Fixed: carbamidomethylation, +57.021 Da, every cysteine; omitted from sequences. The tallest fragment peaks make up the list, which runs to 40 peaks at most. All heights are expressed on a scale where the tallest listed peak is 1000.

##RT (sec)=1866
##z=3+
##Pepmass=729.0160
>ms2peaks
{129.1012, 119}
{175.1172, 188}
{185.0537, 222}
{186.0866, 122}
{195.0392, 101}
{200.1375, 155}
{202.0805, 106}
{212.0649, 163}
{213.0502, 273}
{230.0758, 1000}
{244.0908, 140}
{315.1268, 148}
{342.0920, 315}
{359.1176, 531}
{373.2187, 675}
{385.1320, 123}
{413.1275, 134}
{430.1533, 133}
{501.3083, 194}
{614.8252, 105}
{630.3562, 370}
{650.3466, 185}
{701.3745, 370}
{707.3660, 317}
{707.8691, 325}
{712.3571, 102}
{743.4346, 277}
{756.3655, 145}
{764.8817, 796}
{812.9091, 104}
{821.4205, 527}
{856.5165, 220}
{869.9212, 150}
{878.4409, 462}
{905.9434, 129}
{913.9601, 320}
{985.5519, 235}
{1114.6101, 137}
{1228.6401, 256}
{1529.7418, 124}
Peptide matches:
1. DNEANLDNANEELIEKPTR: 99%
Modified residues: none; Theoretical neutral mass: 2184.0295 Da; Matched intensity: 86%; Backbone bonds with an ion: 16 of 18; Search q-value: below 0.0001; Taxon: Caenorhabditis elegans; Neutral mass: 2184.026 Da; Residues the ladder does not order: D1-N2, P17-T18
Annotated peaks: 175.1172 (y1) | 186.0866 (AN internal) | 202.0805 (a2) | 212.0649 (b2-H2O) | 213.0502 (b2-NH3) | 230.0758 (b2) | 244.0908 (NE internal) | 315.1268 (NEA internal) | 342.0920 (b3-NH3) | 359.1176 (b3) | 373.2187 (y3) | 413.1275 (b4-NH3) | 430.1533 (b4) | 501.3083 (y4) | 614.8252 (y10²⁺) | 630.3562 (y5) | 650.3466 (y11²⁺) | 707.3660 (y12²⁺) | 707.8691 (y12²⁺ M+1) | 743.4346 (y6) | 756.3655 (y13-NH3²⁺) | 764.8817 (y13²⁺) | 812.9091 (y14-NH3²⁺) | 821.4205 (y14²⁺) | 856.5165 (y7) | 869.9212 (y15-NH3²⁺) | 878.4409 (y15²⁺) | 913.9601 (y16²⁺) | 985.5519 (y8) | 1114.6101 (y9) | 1228.6401 (y10)

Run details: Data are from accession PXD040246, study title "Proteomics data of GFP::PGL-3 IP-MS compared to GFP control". Taxonomy: Caenorhabditis elegans. The sample: material: embryos; treatment: heat stress (26 °C); extract: GFP-Trap immunoprecipitation. The proteins underwent trypsin digestion. These are HCD spectra acquired on Orbitrap Exploris 480.